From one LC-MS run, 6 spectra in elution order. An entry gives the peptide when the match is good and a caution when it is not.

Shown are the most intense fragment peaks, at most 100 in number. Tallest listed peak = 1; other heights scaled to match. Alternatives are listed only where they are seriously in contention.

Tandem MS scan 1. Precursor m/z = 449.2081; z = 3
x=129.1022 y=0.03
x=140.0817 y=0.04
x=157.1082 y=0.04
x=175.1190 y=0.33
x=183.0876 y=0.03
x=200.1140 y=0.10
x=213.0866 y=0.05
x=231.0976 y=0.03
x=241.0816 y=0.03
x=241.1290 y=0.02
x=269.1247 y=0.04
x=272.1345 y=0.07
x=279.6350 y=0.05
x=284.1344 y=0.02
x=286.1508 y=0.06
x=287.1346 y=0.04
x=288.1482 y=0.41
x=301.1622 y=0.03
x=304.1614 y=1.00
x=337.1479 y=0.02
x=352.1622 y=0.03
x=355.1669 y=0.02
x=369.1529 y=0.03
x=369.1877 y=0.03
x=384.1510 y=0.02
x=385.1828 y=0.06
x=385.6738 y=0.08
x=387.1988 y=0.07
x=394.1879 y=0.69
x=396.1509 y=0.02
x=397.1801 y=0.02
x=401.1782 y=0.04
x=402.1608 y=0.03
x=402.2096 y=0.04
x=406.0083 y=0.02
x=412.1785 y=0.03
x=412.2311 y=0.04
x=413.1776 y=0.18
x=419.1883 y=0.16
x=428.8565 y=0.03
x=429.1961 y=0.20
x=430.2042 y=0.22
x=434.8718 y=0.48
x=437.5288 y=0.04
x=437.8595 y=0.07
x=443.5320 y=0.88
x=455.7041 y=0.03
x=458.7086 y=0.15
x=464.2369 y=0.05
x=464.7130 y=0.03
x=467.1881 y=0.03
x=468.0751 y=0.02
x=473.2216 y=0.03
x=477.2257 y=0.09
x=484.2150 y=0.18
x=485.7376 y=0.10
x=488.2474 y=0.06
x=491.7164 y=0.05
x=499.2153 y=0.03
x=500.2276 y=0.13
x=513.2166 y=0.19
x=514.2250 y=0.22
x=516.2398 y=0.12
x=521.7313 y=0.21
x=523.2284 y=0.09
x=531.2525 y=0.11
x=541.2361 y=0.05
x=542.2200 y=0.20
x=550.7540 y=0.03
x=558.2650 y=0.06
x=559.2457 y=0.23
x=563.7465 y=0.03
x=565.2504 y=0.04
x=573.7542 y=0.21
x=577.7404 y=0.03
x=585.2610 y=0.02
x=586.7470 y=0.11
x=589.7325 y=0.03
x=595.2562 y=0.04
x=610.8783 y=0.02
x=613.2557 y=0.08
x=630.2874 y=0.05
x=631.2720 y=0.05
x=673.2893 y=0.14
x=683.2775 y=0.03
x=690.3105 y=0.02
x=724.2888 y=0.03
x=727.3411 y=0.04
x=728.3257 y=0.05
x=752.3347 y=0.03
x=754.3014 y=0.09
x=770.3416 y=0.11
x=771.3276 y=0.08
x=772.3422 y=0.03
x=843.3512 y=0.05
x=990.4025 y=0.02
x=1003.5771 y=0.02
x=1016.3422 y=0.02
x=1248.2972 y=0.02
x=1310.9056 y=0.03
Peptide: (+43.01)-RTEEPDRDER - 99%
PTMs: carbamylation on the N-terminus; Order not fixed by the main ion series: none
Fragment ions: 175.12 y1 | 304.16 y2 | 419.19 y3 | 288.15 y4++ | 690.31 y5 | 394.19 y6++ | 458.71 y7++ | 523.23 y8++ | 573.75 y9++ | 200.11 b1 | 301.16 b2 | 430.20 b3 | 559.25 b4 | 771.33 b6 | 521.73 b8++ | 157.11 y1-H2O | 286.15 y2-H2O | 287.13 y2-NH3 | 401.18 y3-H2O | 402.16 y3-NH3 | 558.27 y4-NH3 | 279.64 y4-NH3++ | 673.29 y5-NH3 | 337.15 y5-NH3++ | 770.34 y6-NH3 | 385.18 y6-H2O++ | 385.67 y6-NH3++ | 514.23 y8-H2O++ | 284.13 b2-NH3 | 413.18 b3-NH3 | 541.24 b4-H2O | 542.22 b4-NH3 | 754.30 b6-NH3 | 455.70 b7-NH3++ | 513.22 b8-NH3++ | 577.74 b9-NH3++ | 402.21 a3 | 531.25 a4 | 443.53 precursor-NH3+++ | 213.09 internal PD | 231.10 internal TE | 272.13 internal DR | 369.19 internal PDR | 484.22 internal PDRD | 613.26 internal PDRDE

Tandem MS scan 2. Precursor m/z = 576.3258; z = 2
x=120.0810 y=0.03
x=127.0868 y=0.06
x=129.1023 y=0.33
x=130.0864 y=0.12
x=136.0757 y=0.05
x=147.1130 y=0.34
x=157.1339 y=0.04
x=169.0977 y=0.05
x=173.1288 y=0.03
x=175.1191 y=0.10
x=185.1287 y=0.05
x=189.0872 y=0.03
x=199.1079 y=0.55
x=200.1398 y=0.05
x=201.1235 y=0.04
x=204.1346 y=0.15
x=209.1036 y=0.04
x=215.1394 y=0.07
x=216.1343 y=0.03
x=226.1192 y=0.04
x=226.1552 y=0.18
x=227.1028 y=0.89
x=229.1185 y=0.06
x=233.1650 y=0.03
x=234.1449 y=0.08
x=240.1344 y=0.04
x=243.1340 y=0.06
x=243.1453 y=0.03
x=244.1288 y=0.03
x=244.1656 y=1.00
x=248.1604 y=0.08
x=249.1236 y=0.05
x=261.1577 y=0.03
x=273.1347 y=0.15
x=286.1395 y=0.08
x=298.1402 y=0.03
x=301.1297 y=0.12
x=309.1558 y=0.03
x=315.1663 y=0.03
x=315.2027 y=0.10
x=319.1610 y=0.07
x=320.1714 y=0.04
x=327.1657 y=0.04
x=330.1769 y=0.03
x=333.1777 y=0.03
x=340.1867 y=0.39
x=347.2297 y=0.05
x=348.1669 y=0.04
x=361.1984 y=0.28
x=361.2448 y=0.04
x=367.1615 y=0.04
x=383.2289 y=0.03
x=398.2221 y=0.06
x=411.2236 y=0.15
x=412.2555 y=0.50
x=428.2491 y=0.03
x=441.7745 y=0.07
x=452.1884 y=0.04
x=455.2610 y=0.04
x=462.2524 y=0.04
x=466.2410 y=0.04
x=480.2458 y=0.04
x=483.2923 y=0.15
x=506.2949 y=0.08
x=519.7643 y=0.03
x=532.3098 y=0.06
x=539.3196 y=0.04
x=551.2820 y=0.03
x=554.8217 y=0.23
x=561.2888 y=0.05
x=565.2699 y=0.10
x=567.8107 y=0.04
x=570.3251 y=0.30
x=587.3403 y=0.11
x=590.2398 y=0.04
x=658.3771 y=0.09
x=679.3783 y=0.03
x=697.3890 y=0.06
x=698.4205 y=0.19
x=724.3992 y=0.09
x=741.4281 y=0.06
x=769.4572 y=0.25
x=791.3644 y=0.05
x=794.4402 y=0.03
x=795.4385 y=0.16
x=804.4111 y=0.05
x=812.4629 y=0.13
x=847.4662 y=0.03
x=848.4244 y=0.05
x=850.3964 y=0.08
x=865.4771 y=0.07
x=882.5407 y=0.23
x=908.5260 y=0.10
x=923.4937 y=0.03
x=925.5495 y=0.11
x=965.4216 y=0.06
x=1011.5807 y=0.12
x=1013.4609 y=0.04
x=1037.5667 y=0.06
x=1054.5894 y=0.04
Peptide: PELAK(+43.01)SAPAPK - 99%
PTMs: carbamylation on K5; Order not fixed by the main ion series: none
Fragment ions: 147.11 y1 | 244.17 y2 | 315.20 y3 | 412.26 y4 | 483.29 y5 | 570.33 y6 | 741.43 y7 | 812.46 y8 | 925.55 y9 | 1054.59 y10 | 227.10 b2 | 340.19 b3 | 411.22 b4 | 129.10 y1-H2O | 130.09 y1-NH3 | 226.16 y2-H2O | 724.40 y7-NH3 | 795.44 y8-NH3 | 398.22 y8-NH3++ | 908.53 y9-NH3 | 1037.57 y10-NH3 | 199.11 a2 | 383.23 a4 | 567.81 precursor-NH3++ | 157.13 internal LA-CO | 169.10 internal AP | 185.13 internal LA | 215.14 internal EL-CO | 240.13 internal APA | 243.13 internal EL | 243.15 internal AK(+43.01) | 327.17 internal SAPA | 330.18 internal AK(+43.01)S

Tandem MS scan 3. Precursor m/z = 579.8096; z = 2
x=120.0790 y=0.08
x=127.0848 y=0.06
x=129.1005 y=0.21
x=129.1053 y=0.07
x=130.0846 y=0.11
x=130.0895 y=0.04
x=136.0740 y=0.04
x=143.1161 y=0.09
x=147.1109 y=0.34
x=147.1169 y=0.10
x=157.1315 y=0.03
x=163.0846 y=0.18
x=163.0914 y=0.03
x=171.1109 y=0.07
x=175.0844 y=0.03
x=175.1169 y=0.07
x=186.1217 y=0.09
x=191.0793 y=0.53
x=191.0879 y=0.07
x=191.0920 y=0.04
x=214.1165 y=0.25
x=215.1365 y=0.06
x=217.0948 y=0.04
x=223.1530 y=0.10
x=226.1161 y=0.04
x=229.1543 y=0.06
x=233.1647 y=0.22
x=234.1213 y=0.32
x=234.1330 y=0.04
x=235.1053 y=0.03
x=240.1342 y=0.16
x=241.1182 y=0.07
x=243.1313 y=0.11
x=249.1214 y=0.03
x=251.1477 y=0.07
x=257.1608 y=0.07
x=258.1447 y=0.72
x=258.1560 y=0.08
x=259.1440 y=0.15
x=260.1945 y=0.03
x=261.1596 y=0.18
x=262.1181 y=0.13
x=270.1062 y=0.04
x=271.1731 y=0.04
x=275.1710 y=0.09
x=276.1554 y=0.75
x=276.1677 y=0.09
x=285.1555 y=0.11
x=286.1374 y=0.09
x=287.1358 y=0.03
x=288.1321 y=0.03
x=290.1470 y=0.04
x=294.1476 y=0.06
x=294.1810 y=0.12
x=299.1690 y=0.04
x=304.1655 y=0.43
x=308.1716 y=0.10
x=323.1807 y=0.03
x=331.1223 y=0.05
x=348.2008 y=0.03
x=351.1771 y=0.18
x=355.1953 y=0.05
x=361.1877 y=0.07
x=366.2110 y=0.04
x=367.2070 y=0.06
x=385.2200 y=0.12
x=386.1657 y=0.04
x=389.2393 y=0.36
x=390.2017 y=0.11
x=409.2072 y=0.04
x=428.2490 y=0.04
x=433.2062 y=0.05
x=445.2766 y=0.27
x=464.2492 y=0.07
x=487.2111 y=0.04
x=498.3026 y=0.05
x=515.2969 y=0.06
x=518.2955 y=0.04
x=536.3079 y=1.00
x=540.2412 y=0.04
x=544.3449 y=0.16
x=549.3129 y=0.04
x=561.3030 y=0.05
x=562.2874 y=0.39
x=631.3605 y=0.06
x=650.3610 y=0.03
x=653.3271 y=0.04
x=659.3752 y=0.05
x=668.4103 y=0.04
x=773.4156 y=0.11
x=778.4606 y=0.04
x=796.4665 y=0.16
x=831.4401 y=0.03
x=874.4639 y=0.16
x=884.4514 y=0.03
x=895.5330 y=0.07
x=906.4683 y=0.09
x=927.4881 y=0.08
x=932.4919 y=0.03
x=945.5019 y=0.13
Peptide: (+43.01)-GIATNDVGIQK - 99%
PTMs: carbamylation on the N-terminus; Order not fixed by the main ion series: G1-I2, G8-I9
Fragment ions: 147.11 y1 | 275.17 y2 | 445.28 y4 | 544.34 y5 | 659.38 y6 | 773.42 y7 | 874.46 y8 | 945.50 y9 | 214.12 b2 | 285.16 b3 | 884.45 b9 | 129.10 y1-H2O | 130.08 y1-NH3 | 258.14 y2-NH3 | 428.25 y4-NH3 | 927.49 y9-H2O | 464.25 y9-H2O++ | 186.12 a2 | 257.16 a3 | 287.14 internal ATN | 299.17 internal GIQ | 331.12 internal TND | 386.17 internal NDVG

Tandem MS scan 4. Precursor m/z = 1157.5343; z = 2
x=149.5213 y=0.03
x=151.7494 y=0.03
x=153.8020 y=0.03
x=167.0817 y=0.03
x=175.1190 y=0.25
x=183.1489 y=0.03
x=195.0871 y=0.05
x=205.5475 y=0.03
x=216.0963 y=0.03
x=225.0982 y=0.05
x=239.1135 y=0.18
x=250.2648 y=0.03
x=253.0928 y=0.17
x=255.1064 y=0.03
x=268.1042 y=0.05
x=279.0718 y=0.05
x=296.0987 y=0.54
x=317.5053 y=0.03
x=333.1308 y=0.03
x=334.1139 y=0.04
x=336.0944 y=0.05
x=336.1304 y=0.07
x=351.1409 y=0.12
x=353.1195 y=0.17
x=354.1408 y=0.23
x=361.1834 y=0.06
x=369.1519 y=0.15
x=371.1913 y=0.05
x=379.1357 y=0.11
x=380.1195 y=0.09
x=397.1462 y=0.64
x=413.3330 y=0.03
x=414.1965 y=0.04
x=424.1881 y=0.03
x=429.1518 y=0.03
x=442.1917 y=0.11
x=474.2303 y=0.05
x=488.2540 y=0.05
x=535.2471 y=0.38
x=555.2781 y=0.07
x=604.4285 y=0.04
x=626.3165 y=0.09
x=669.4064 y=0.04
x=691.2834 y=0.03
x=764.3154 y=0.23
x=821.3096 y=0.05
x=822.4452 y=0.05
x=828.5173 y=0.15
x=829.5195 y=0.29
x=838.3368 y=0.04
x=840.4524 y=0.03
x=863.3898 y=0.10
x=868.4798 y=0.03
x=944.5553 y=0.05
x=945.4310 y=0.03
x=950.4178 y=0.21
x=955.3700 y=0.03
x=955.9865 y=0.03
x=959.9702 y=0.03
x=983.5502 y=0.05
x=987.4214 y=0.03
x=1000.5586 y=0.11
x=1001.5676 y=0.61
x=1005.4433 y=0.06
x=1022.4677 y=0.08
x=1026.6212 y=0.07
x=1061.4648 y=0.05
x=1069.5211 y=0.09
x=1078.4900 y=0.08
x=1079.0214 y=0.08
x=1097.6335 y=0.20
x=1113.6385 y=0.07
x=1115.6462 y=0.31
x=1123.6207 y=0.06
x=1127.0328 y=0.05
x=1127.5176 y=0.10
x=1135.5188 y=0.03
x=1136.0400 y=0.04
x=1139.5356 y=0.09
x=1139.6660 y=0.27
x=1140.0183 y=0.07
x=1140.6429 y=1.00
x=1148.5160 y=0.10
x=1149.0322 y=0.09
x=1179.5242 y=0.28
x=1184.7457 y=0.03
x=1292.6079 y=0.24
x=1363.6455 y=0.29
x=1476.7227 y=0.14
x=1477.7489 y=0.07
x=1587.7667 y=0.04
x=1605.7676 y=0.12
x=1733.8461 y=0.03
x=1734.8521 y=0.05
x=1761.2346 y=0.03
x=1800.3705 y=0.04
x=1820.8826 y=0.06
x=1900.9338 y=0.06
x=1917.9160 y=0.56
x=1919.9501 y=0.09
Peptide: (+43.01)-DHTPSQELALTQSVGGDSSADR - 99%
PTMs: carbamylation on the N-terminus; Order not fixed by the main ion series: D1-H2, G15-D17, A20-D21
Fragment ions: 175.12 y1 | 361.18 y3 | 535.25 y5 | 764.32 y8 | 863.39 y9 | 950.42 y10 | 1078.49 y11 | 1179.52 y12 | 1292.61 y13 | 1363.65 y14 | 1476.72 y15 | 1605.77 y16 | 1733.85 y17 | 1820.88 y18 | 1917.92 y19 | 296.10 b2 | 397.15 b3 | 838.34 b7 | 1587.77 y16-H2O | 1069.52 y21-H2O++ | 379.14 b3-H2O | 691.28 b6-H2O | 821.31 b7-NH3 | 268.10 a2 | 369.15 a3 | 1148.52 precursor-H2O++ | 1149.03 precursor-NH3++ | 216.10 internal SQ | 239.11 internal HT | 371.19 internal QEL | 414.20 internal TPSQ | 442.19 internal PSQE | 555.28 internal PSQEL | 626.32 internal PSQELA | 1734.85 y17 M+1

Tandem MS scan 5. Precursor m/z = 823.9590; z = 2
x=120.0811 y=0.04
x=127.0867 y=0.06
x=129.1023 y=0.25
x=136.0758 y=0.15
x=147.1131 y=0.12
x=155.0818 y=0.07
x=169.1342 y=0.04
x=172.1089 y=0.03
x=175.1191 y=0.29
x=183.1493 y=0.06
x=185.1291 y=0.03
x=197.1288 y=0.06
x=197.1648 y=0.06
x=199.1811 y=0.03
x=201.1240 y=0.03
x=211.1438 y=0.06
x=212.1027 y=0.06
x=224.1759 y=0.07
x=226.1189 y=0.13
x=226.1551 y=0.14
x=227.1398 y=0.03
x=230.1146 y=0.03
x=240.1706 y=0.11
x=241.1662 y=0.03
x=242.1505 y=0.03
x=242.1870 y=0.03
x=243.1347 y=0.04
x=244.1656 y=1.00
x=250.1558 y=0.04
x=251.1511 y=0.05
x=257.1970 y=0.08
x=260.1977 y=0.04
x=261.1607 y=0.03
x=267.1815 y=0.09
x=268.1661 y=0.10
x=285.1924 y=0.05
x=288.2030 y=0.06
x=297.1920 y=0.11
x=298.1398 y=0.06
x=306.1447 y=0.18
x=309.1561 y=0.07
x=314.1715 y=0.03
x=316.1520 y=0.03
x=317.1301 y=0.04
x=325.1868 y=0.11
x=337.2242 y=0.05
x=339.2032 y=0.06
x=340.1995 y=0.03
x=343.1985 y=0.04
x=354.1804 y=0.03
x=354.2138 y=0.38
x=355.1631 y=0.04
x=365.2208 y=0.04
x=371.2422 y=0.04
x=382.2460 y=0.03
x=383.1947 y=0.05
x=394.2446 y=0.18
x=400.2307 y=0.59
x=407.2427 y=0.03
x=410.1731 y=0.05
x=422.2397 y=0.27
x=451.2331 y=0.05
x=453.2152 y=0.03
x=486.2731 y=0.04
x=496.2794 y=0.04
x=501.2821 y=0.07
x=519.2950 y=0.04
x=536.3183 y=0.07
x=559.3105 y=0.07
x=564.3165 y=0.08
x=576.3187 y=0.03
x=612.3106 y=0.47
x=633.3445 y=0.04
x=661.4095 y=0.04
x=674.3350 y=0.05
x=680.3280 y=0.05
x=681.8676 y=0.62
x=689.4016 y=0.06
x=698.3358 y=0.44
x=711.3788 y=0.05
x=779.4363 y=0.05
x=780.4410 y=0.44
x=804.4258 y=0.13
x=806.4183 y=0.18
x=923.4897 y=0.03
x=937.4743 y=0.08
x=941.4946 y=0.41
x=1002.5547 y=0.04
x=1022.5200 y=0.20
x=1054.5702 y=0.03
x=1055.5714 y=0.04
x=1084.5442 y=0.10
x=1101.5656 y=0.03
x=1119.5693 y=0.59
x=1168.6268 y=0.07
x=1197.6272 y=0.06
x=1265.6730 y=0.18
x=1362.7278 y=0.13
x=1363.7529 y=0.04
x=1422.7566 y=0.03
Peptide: (+43.01)-KLPPGGIPGIDLSDPK - 80%; alternatively (+43.01)-KLPPGGLPGIDLSDPK - 20%
Fragment ions (best match): 147.11 y1 | 244.17 y2 | 559.31 y5 | 674.34 y6 | 941.49 y9 | 1054.57 y10 | 1168.63 y12 | 1265.67 y13 | 633.34 y13++ | 1362.73 y14 | 681.87 y14++ | 172.11 b1 | 285.19 b2 | 382.25 b3 | 536.32 b5 | 129.10 y1-H2O | 226.16 y2-H2O | 227.14 y2-NH3 | 923.49 y9-H2O | 267.18 b2-H2O | 268.17 b2-NH3 | 365.22 b3-NH3 | 519.30 b5-NH3 | 576.32 b6-NH3 | 689.40 b7-NH3 | 422.24 b9-NH3++ | 257.20 a2 | 212.10 internal PGG | 298.14 internal DLS-H2O | 309.16 internal PPGG | 316.15 internal DLS | 325.19 internal PGGI | 383.19 internal PGID | 496.28 internal PGIDL | 1055.57 y10 M+1

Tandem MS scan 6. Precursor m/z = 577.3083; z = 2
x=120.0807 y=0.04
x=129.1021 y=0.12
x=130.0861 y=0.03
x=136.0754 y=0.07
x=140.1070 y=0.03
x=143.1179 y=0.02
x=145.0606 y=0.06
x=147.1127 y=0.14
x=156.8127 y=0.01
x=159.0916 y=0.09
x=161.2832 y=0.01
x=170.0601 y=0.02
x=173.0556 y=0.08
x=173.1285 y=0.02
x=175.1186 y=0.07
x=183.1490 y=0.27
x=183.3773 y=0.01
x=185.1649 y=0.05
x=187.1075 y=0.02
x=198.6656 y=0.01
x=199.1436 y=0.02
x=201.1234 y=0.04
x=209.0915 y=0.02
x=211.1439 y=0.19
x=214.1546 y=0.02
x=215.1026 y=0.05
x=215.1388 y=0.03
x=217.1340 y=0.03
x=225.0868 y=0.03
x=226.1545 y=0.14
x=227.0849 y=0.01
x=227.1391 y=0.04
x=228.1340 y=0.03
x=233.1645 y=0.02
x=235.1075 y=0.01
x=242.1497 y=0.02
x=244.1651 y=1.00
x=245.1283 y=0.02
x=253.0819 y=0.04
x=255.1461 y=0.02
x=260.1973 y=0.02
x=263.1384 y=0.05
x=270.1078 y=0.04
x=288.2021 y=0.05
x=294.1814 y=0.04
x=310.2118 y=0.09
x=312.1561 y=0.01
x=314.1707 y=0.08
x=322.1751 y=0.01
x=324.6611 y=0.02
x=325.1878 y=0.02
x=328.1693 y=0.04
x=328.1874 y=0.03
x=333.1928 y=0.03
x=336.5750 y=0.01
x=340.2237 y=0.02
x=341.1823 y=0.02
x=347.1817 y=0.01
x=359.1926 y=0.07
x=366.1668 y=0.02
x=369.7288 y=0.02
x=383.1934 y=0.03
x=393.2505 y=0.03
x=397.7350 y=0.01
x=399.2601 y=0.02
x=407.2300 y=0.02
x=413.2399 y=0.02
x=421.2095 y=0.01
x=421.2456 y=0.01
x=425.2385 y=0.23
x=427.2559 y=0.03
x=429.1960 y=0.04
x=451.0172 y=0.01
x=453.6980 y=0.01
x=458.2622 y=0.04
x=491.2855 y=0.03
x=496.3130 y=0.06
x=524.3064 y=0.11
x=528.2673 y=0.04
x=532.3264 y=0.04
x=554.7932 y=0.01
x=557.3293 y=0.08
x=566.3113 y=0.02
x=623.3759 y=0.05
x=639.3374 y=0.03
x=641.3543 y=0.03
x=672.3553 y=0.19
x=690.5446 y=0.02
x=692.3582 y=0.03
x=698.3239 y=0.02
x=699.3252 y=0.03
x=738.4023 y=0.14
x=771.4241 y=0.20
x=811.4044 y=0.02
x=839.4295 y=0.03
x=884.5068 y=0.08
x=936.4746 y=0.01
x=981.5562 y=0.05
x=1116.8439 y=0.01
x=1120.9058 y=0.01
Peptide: (+43.01)-EPLVDVVDPK - 99%
PTMs: carbamylation on the N-terminus; Order not fixed by the main ion series: none
Fragment ions: 147.11 y1 | 244.17 y2 | 359.19 y3 | 458.26 y4 | 557.33 y5 | 672.36 y6 | 771.42 y7 | 884.51 y8 | 981.56 y9 | 491.29 y9++ | 173.06 b1 | 270.11 b2 | 383.19 b3 | 129.10 y1-H2O | 130.09 y1-NH3 | 226.15 y2-H2O | 227.14 y2-NH3 | 341.18 y3-H2O | 328.17 y6-NH3++ | 145.06 a1 | 183.15 internal PL-CO | 187.11 internal VD-CO | 199.14 internal VV | 211.14 internal PL | 215.10 internal VD | 310.21 internal PLV | 312.16 internal VDP | 314.17 internal VDV | 328.19 internal LVD | 413.24 internal VDVV | 425.24 internal PLVD | 427.26 internal LVDV | 429.20 internal DVVD | 524.31 internal PLVDV | 623.38 internal PLVDVV

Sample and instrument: The sample material stems from Homo sapiens. Enzyme used for proteolysis: trypsin. MS2 fragmentation method: HCD.